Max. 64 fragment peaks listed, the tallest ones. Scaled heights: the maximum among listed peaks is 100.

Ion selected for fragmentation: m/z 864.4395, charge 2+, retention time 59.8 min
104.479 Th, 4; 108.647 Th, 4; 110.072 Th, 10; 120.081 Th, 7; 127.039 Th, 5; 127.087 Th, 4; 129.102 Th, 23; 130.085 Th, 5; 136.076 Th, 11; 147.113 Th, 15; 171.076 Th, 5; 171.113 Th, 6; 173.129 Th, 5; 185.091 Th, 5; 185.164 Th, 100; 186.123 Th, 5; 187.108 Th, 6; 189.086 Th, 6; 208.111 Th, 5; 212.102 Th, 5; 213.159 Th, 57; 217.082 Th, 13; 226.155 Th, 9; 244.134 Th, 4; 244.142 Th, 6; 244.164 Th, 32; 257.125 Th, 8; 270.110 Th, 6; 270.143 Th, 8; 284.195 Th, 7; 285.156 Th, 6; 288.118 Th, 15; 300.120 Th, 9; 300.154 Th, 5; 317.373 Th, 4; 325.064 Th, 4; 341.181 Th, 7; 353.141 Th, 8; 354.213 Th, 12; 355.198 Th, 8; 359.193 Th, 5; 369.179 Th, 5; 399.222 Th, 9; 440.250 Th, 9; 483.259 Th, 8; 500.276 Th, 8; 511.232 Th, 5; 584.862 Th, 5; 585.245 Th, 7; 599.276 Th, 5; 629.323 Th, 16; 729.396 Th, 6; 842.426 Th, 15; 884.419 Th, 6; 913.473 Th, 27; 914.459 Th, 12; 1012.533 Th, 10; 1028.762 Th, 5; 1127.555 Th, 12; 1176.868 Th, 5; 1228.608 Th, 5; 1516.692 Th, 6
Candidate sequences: {"VIADTTDVANVEQQPK": "99%"}
Elemental formula: C73H122N20O28
Calculated monoisotopic mass: 1726.8737 Da
Bonds covered: 12 of 15
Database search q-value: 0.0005
Measured neutral mass: 1726.864 Da
Peak identities: 185.164: a2 | 213.159: b2 | 244.164: y2 | 913.473: y8 | 129.102: y1-H2O | 629.323: y5 | 147.113: y1 | 842.426: y7 | 288.118: internal ADT | 217.082: internal DT | 354.213: y3-H2O | 1127.555: y10 | 1012.533: y9 | 399.222: b4 | 226.155: y2-H2O | 500.276: b5 | 355.198: y3-NH3 | 257.125: internal QQ | 483.259: y4-NH3 | 284.195: b3 | 171.113: internal VA | 270.110: internal ADT-H2O | 285.156: internal VAN | 189.086: internal DT-CO | 300.154: internal IAD | 1228.608: b12 | 130.085: y1-NH3

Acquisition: The enzyme used for digestion was trypsin. The fragmentation method was HCD, and the measurements were made on Q Exactive.